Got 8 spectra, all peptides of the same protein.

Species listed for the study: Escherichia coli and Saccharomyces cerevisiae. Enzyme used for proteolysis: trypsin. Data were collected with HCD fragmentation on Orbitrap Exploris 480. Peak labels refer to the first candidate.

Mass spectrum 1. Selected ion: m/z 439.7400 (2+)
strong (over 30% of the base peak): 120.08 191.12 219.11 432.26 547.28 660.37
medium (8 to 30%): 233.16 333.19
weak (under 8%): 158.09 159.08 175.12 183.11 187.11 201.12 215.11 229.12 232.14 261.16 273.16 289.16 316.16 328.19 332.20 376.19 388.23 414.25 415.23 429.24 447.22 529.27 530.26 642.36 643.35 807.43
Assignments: y1 +R 175.12, y2 +G 232.14, y3 +T 333.19, y4 +V 432.26, y5 +D 547.28, y6 +L 660.37, y7 +F 807.43, b2 +AF 219.11, b3 +L 332.20, b4 +D 447.22, y1-NH3 158.09, y2-NH3 215.11, y3-NH3 316.16, y4-H2O 414.25, y4-NH3 415.23, y5-H2O 529.27, y5-NH3 530.26, y6-H2O 642.36, a2 191.12, int(TG) 159.08, int(VT-H2O) 183.11, int(VT) 201.12, int(LD) 229.12, int(FL-CO) 233.16, int(FL) 261.16, int(LDV) 328.19, int(FLD) 376.19, int(LDVT) 429.24, imm F 120.08
Interpretation: AFLDVTGR
Certainty: 0.99
Lower-ranked matches: none found

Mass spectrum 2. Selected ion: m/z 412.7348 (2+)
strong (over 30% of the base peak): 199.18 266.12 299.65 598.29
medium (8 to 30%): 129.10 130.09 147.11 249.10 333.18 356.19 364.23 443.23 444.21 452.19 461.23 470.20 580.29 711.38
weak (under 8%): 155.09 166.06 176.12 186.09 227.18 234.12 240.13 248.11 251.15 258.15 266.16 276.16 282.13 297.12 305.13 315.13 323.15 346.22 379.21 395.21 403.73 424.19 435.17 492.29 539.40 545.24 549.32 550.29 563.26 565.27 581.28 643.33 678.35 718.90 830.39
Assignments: y1 +K 147.11, y2 +E 276.16, y3 +G 333.18, y4 +Q 461.23, y5 +H 598.29, y5^2 299.65, y6 +I 711.38, y6^2 356.19, b2 +LI 227.18, b3 +H 364.23, b4 +Q 492.29, b5 +G 549.32, b6 +E 678.35, y1-H2O 129.10, y1-NH3 130.09, y2-H2O 258.15, y4-H2O 443.23, y4-NH3 444.21, y5-H2O 580.29, b3-H2O 346.22, a2 199.18, parent-H2O^2 403.73, int(QG) 186.09, int(IH) 251.15, int(HQ) 266.12, int(QGE-H2O) 297.12, int(QGE) 315.13, int(HQG) 323.15, int(IHQ) 379.21, int(HQGE) 452.19
Interpretation: LIHQGEK
Certainty: 0.99
Lower-ranked matches: none found

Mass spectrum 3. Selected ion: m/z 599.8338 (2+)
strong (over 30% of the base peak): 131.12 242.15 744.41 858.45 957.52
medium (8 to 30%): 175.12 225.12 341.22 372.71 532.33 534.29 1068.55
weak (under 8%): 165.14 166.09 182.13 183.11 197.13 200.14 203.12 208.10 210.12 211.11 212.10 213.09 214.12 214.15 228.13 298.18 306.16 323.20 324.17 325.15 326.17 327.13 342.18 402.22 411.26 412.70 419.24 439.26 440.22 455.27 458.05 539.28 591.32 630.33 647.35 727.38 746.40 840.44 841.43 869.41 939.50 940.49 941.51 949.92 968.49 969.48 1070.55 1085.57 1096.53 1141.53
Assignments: y1 +R 175.12, y2 +M 306.16, y3 +L 419.24, y4 +I 532.33, y5 +D 647.35, y6 +P 744.41, y6^2 372.71, y7 +N 858.45, y8 +V 957.52, y9 +Q 1085.57, b2 +IQ 242.15, b3 +V 341.22, b4 +N 455.27, y5-NH3 630.33, y6-NH3 727.38, y7-H2O 840.44, y7-NH3 841.43, y8-H2O 939.50, y8-NH3 940.49, y9-NH3 1068.55, y9-H2O^2 534.29, b2-NH3 225.12, b3-H2O 323.20, a2 214.15, parent-NH3^2 591.32, int(QV-CO) 200.14, int(NP) 212.10, int(PD) 213.09, int(VN) 214.12, int(QV) 228.13, int(PDI) 326.17, int(QVN) 342.18, int(PDIL) 439.26
Interpretation: IQVNPDILMR
Certainty: 0.99
Lower-ranked matches: none found

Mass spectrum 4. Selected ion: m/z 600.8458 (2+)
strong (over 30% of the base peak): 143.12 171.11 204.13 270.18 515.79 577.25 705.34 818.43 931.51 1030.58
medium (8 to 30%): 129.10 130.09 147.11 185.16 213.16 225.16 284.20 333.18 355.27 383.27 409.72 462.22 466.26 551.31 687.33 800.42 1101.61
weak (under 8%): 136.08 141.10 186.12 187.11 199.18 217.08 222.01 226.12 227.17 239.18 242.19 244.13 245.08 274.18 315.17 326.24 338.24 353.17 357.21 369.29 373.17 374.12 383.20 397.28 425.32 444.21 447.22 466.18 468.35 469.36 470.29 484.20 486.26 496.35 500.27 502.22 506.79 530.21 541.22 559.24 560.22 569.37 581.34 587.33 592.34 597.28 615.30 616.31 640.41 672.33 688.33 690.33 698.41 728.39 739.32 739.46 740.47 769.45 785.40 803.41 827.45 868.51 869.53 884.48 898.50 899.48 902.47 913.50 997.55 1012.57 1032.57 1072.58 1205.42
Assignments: y1 +K 147.11, y2 +G 204.13, y3 +E 333.18, y4 +E 462.22, y5 +D 577.25, y6 +K 705.34, y6^2 353.17, y7 +I 818.43, y7^2 409.72, y8 +L 931.51, y8^2 466.26, y9 +V 1030.58, y9^2 515.79, y10 +A 1101.61, y10^2 551.31, b2 +VA 171.11, b3 +V 270.18, b4 +L 383.27, b5 +I 496.35, b8 +KDE 868.51, b9 +E 997.55, y1-H2O 129.10, y1-NH3 130.09, y2-H2O 186.12, y2-NH3 187.11, y3-H2O 315.17, y4-H2O 444.21, y5-H2O 559.24, y5-NH3 560.22, y6-H2O 687.33, y7-H2O 800.42, y8-H2O 913.50, y9-H2O 1012.57, y9-H2O^2 506.79, a2 143.12, a3 242.19, a4 355.27, a5 468.35, int(VL-CO) 185.16, int(LI-CO) 199.18, int(VL) 213.16, int(DE-CO) 217.08, int(LI) 227.17, int(KD) 244.13, int(DE) 245.08, int(AVL) 284.20, int(VLI) 326.24, int(IKD) 357.21, int(KDE) 373.17, int(DEE) 374.12, int(AVLI) 397.28, int(LIKD) 470.29, int(KDEE) 502.22
Interpretation: VAVLIKDEEGK
Certainty: 0.99
Lower-ranked matches: none found

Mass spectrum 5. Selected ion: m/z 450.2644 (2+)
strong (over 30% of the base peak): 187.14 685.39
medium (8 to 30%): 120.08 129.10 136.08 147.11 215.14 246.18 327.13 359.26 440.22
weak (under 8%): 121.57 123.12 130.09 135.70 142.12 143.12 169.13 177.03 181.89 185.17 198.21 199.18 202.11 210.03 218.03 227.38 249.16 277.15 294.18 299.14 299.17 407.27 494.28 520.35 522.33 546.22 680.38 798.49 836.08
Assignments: y1 +K 147.11, y2 +V 246.18, y3 +I 359.26, y4 +Y 522.33, y5 +Y 685.39, b2 +TL 215.14, y1-H2O 129.10, y1-NH3 130.09, a2 187.14, int(LY-CO) 249.16, int(LY) 277.15, int(YY-CO) 299.14, int(YY) 327.13, int(LYY) 440.22, imm Y 136.08
Interpretation: TLYYIVK
Certainty: 0.99
Lower-ranked matches: none found

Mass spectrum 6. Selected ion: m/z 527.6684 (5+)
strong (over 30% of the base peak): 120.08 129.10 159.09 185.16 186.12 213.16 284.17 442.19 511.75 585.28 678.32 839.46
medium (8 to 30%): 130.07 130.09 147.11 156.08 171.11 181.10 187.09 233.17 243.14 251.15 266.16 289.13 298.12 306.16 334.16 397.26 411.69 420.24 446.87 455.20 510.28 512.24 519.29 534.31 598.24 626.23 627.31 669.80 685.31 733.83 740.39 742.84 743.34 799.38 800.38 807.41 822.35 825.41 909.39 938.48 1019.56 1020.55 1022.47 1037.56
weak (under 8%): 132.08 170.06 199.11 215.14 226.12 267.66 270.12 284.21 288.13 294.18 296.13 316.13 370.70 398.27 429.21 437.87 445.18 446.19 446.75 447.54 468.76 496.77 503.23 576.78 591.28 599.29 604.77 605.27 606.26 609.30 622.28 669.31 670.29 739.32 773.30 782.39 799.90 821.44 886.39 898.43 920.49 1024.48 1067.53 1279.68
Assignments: y1 +K 147.11, y2 +H 284.17, y3 +I 397.26, y4 +H 534.31, y4^2 267.66, y5 +C(triox) 685.31, y6^2 +H 411.69, y7 +S 909.39, y7^2 455.20, y8 +L 1022.47, y8^2 511.75, y9^2 +F 585.28, y10^2 +W 678.32, y11^2 +E 742.84, y12^2 +L 799.38, y14^2 +PT 898.43, y14^3 599.29, b2 +VL 213.16, b8 839.46, b8^2 420.24, b9^2 +P 468.76, b10 +T 1037.56, b10^2 519.29, b12 +LE 1279.68, y1-H2O 129.10, y1-NH3 130.09, y2-H2O 266.16, y7-H2O^2 446.19, y8-NH3^2 503.23, y9-NH3^2 576.78, y10-H2O^2 669.31, y10-NH3^2 669.80, y11-H2O^2 733.83, b8-H2O 821.44, b10-H2O 1019.56, b10-NH3 1020.55, b10-H2O^2 510.28, a2 185.16, int(LG) 171.11, int(PT-H2O) 181.10, int(GK) 186.12, int(PT) 199.11, int(TL) 215.14, int(PQ) 226.12, int(LE) 243.14, int(HI) 251.15, int(EW-CO) 288.13, int(EW-H2O) 298.12, int(WF-CO) 306.16, int(EW) 316.13, int(WF) 334.16, int(LEW) 429.21, int(PQTD) 442.19, int(PTLEW) 627.31, imm F 120.08, imm W 159.09, y11^2 iso1 743.34
Interpretation: VLGKPQTDPTLEWFLSHC(triox)HIHK
Certainty: 0.90
Lower-ranked matches: none found

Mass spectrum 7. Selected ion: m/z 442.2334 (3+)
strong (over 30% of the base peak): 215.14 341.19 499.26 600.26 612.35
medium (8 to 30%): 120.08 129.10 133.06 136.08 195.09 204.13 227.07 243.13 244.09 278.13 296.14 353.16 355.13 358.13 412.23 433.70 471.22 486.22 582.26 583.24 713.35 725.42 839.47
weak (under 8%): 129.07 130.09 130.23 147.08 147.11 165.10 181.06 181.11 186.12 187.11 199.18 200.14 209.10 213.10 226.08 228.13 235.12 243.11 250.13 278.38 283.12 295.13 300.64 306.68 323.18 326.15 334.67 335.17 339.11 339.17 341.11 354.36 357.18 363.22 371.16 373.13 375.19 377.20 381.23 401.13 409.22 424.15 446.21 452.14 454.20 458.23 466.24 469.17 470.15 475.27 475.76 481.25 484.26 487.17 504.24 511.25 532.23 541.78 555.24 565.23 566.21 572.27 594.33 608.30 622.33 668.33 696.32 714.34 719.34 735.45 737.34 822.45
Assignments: y1 +K 147.11, y2 +G 204.13, y3 +H 341.19, y4 +A 412.23, y5 +S 499.26, y5^2 250.13, y6 +I 612.35, y6^2 306.68, y7 +L 725.42, y7^2 363.22, y8 +N 839.47, y10^2 +DQ 541.78, b2 +LE 243.13, b4 +DQ 486.22, b5 +N 600.26, b6 +L 713.35, y1-H2O 129.10, y1-NH3 130.09, y2-H2O 186.12, y2-NH3 187.11, y3-H2O 323.18, y5-H2O 481.25, y6-H2O 594.33, y8-NH3 822.45, y9-H2O^2 475.27, y9-NH3^2 475.76, b5-H2O 582.26, b5-NH3 583.24, b6-NH3 696.32, a2 215.14, a5 572.27, int(AH-CO) 181.11, int(HG) 195.09, int(NL-CO) 200.14, int(AH) 209.10, int(NL) 228.13, int(QN) 243.11, int(DQ) 244.09, int(SAH-H2O) 278.13, int(SAH) 296.14, int(SAHG) 353.16, int(EDQ-H2O) 355.13, int(EDQ) 373.13, int(DQNL) 471.22
Interpretation: LEDQNLISAHGK
Certainty: 0.99
Lower-ranked matches: none found

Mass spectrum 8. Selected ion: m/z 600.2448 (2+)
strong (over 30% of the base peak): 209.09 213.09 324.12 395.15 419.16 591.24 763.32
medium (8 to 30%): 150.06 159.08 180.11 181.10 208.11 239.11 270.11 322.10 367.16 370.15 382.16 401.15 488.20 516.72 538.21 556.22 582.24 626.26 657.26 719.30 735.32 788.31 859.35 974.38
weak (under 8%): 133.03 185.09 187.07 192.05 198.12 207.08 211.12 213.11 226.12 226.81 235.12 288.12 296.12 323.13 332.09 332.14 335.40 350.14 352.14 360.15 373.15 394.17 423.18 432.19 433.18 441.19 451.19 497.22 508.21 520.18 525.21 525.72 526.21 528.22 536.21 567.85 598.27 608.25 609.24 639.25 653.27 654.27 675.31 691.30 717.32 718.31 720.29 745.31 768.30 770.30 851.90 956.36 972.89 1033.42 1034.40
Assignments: y1 +M 150.06, y2 +G 207.08, y3 +D 322.10, y4 +P 419.16, y5 +H 556.22, y6 +T 657.26, y7 +M 788.31, y8 +A 859.35, y9 +D 974.38, y10^2 +P 536.21, b2 +QP 226.12, b10^2 525.72, y4-H2O 401.15, y5-H2O 538.21, y6-H2O 639.25, y7-H2O 770.30, y9-H2O 956.36, b2-H2O 208.11, b2-NH3 209.09, b3-H2O 323.13, b3-NH3 324.12, b4-H2O 394.17, b4-NH3 395.15, b5-H2O 525.21, b6-H2O 626.26, b7-H2O 763.32, b7-H2O^2 382.16, b9-H2O^2 488.20, b10-H2O^2 516.72, a2 198.12, parent-H2O^2 591.24, int(DA-CO) 159.08, int(PD-CO) 185.09, int(DA) 187.07, int(PD) 213.09, int(HP) 235.12, int(TH) 239.11, int(PDG) 270.11, int(MTH-H2O) 352.14, int(MTH) 370.15, int(AMTH) 441.19, int(THPD) 451.19, int(PDAMTH) 653.27
Interpretation: QPDAMTHPDGM
Certainty: 0.99
Lower-ranked matches: none found

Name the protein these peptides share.
cAMP-activated global transcriptional regulator CRP (crp, P0ACK0, Escherichia coli).

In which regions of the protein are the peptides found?
VLGKPQTDPTLEWFLSHCHIHK (2-23), LIHQGEK (30-36), TLYYIVK (39-45), VAVLIKDEEGK (48-58), IQVNPDILMR (107-116), AFLDVTGR (136-143), QPDAMTHPDGM (154-164), LEDQNLISAHGK (191-202).

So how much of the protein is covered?
They account for 88 of the protein's 210 residues (42%).